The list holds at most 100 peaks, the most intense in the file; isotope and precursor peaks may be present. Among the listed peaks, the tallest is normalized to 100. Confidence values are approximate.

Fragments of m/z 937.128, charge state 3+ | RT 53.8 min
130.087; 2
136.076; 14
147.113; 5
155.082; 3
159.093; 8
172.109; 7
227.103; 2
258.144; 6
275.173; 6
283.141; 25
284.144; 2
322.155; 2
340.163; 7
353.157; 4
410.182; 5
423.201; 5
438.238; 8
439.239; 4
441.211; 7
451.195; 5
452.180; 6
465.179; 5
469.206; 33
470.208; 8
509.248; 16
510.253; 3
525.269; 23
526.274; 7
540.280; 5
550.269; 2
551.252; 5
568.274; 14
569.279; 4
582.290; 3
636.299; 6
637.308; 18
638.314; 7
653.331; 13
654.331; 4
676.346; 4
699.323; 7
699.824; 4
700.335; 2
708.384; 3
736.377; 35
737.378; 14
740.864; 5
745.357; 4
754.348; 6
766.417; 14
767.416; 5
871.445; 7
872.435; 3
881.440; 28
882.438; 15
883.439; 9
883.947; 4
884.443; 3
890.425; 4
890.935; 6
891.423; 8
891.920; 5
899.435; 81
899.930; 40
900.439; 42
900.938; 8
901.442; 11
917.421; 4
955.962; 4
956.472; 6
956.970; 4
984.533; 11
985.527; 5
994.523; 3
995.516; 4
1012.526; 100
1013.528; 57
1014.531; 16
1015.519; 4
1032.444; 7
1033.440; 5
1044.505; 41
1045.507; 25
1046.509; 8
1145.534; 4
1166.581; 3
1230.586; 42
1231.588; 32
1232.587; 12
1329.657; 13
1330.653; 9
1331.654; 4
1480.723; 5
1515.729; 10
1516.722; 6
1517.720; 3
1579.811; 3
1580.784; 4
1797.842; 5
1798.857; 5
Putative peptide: SGAHGVQVYLPGQGEVWYDIQSYQK, probability 0.99
Modifications: none; Intensity explained: 85%; Bond coverage: 20 of 24; From protein: Neutral alpha-glucosidase AB (GANAB, Q14697); Order not fixed by the main ion series: S1-H4, P11-G12
Fragment matches:
- b10, 1012.526
- b9, 899.435
- b10 isotope, 1013.528
- b9 isotope, 900.439
- y9, 1230.586
- y8, 1044.505
- b8, 736.377
- int(PGQGE), 469.206
- y9 isotope, 1231.588
- y7, 881.440
- int(PGQ), 283.141
- y8 isotope, 1045.507
- y4, 525.269
- b7, 637.308
- b10 2nd isotope, 1014.531
- b6, 509.248
- y7 isotope, 882.438
- int(PGQGEV), 568.274
- b8 isotope, 737.378
- imm(Y), 136.076
- y6, 766.417
- y10, 1329.657
- y5, 653.331
- y9 2nd isotope, 1232.587
- a10, 984.533
- b9 2nd isotope, 901.442
- y12, 1515.729
- y10 isotope, 1330.653
- y7 2nd isotope, 883.439
- imm(W), 159.093
- y3, 438.238
- int(PGQGE) isotope, 470.208
- y8 2nd isotope, 1046.509
- y4 isotope, 526.274
- int(PGQG), 340.163
- b9-H2O++, 441.211
- a9, 871.445
- b7 isotope, 638.314
- y5-NH3, 636.299
- y2-NH3, 258.144
- y12 isotope, 1516.722
- y2, 275.173
- b18-NH3++, 956.472
- b15++, 740.864
- y1, 147.113
- b15, 1480.723
- y15, 1797.842
- int(WYD), 465.179
- b5, 410.182
- y6 isotope, 767.416
- y15 isotope, 1798.857
- b10-NH3, 995.516
- y3 isotope, 439.239
- y10 2nd isotope, 1331.654
- b14++, 676.346
- y5 isotope, 654.331
- y16++, 955.962
- b4, 353.157
- b18-NH3++ isotope, 956.970
- y15-H2O++, 890.425
- int(PGQGEV) isotope, 569.279
- b6 isotope, 510.253
- int(PG), 155.082
- b12, 1166.581
- b10-H2O, 994.523
- a8, 708.384
- y12 2nd isotope, 1517.720
- y7 3rd isotope, 884.443
- b16, 1579.811
- int(PGQ) isotope, 284.144
- y1-NH3, 130.087

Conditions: The biological source of the sample is Homo sapiens. Fragment ions were generated by HCD.